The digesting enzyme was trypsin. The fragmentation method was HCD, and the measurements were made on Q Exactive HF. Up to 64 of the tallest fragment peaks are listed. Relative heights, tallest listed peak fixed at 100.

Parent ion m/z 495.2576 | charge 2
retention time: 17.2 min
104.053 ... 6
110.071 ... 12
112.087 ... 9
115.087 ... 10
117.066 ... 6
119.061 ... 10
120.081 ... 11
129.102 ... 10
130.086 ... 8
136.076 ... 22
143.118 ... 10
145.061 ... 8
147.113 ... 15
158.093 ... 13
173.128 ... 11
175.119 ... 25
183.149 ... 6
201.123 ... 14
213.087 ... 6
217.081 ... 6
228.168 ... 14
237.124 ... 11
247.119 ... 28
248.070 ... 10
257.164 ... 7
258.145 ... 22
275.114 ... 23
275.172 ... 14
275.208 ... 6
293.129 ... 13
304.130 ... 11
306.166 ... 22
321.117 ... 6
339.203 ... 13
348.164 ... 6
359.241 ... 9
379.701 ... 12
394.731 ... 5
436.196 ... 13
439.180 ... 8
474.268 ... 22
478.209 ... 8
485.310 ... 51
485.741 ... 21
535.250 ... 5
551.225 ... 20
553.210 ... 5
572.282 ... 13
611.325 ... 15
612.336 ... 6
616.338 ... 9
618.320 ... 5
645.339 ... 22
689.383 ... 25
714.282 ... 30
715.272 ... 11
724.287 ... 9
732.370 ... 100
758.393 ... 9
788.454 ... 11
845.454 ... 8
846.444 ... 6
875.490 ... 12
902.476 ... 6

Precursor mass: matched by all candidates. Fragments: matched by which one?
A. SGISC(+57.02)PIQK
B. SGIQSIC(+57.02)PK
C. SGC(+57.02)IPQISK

Answer A: SGISC(+57.02)PIQK.

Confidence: 99%
Annotated peaks: [(732.370, "y6"), (485.310, "y4"), (645.339, "y5"), (258.145, "b3"), (147.113, "y1"), (275.172, "y2"), (339.203, "int PIQ"), (129.102, "y1-H2O"), (130.086, "y1-NH3"), (145.061, "b2"), (845.454, "y7"), (902.476, "y8"), (117.066, "a2")]